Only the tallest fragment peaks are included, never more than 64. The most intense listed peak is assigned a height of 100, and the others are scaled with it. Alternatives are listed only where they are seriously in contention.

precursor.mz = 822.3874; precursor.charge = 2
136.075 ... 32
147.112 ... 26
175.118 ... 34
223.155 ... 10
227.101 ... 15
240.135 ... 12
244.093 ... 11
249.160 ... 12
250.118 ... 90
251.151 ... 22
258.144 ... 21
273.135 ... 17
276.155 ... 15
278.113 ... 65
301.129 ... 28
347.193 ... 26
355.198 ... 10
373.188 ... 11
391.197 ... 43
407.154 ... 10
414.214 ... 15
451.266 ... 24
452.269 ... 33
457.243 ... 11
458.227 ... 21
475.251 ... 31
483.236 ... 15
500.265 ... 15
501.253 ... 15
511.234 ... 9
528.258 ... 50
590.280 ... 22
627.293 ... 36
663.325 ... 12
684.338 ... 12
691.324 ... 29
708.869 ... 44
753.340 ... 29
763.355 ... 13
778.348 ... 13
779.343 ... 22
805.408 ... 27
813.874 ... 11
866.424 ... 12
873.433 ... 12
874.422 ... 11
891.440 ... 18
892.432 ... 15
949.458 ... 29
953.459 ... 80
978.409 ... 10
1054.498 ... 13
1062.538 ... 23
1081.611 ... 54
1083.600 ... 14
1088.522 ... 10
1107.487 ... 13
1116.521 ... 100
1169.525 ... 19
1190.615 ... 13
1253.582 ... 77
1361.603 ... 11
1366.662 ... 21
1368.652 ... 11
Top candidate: NYLHYSLYDQAEK (confidence 99%)
Modified residues: none
Molecular formula: C75H106N18O24
Theoretical neutral mass: 1642.7627 Da
Share of listed intensity explained: 68%
Cleavages seen: 11 of 12
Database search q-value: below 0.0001
Protein: 26S proteasome non-ATPase regulatory subunit 3 (PSMD3, O43242)
Precursor neutral mass: 1642.760 Da
Stretches of unproven order: N1-Y2
Peak annotations:
136.075 ... 32 imm(Y)
147.112 ... 26 y1
175.118 ... 34 unknown
223.155 ... 10 internal-LH-CO
227.101 ... 15 unknown
240.135 ... 12 unknown
244.093 ... 11 internal-DQ
249.160 ... 12 unknown
250.118 ... 90 a2
251.151 ... 22 internal-LH
258.144 ... 21 y2-H2O
273.135 ... 17 internal-HY-CO
276.155 ... 15 y2
278.113 ... 65 b2
301.129 ... 28 internal-HY
347.193 ... 26 y3
355.198 ... 10 unknown
373.188 ... 11 b3-H2O
391.197 ... 43 b3
407.154 ... 10 internal-YDQ
414.214 ... 15 internal-YLH
451.266 ... 24 unknown
452.269 ... 33 unknown
457.243 ... 11 y4-H2O
458.227 ... 21 y4-NH3
475.251 ... 31 y4
483.236 ... 15 unknown
500.265 ... 15 a4
501.253 ... 15 unknown
511.234 ... 9 b4-NH3
528.258 ... 50 b4
590.280 ... 22 y5
627.293 ... 36 y10^2+
663.325 ... 12 a5
684.338 ... 12 unknown
691.324 ... 29 b5
708.869 ... 44 unknown
753.340 ... 29 y6
763.355 ... 13 unknown
778.348 ... 13 b6
779.343 ... 22 unknown
805.408 ... 27 unknown
813.874 ... 11 prec-NH3^2+
866.424 ... 12 y7
873.433 ... 12 b7-H2O
874.422 ... 11 unknown
891.440 ... 18 b7
892.432 ... 15 unknown
949.458 ... 29 unknown
953.459 ... 80 y8
978.409 ... 10 unknown
1054.498 ... 13 b8
1062.538 ... 23 unknown
1081.611 ... 54 unknown
1083.600 ... 14 unknown
1088.522 ... 10 unknown
1107.487 ... 13 unknown
1116.521 ... 100 y9
1169.525 ... 19 b9
1190.615 ... 13 unknown
1253.582 ... 77 y10
1361.603 ... 11 unknown
1366.662 ... 21 y11
1368.652 ... 11 unknown

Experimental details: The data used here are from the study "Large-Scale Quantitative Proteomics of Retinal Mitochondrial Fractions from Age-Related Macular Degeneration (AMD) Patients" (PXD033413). Sample source (organism): Homo sapiens. The sample: material: retinal pigment epithelium, organelle-enriched fraction; clinical group: early AMD (Minnesota Grading System stage 2). Proteolysis: trypsin. The spectra were recorded on Orbitrap Fusion Lumos.